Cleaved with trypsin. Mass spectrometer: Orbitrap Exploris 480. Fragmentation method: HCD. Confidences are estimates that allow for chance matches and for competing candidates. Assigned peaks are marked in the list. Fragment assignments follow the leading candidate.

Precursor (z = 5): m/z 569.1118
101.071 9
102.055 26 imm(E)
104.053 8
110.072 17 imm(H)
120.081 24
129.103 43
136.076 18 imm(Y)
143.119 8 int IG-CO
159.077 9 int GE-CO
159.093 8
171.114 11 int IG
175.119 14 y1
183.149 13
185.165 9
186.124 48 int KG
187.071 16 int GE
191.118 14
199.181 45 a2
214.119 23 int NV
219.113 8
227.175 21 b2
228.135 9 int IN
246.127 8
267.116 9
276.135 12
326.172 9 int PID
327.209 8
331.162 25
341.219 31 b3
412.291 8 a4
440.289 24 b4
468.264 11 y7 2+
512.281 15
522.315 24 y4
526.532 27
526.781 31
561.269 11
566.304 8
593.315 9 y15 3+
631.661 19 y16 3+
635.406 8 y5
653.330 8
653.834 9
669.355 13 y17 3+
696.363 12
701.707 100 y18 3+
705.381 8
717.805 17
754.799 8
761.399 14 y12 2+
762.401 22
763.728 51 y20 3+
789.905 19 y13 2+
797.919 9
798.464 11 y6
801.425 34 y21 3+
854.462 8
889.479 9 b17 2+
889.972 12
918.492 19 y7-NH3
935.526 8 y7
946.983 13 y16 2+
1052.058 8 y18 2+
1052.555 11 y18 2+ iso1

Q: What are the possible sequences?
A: IINVIGEPIDAKGEINTEHYLPIHR (firm, 99%)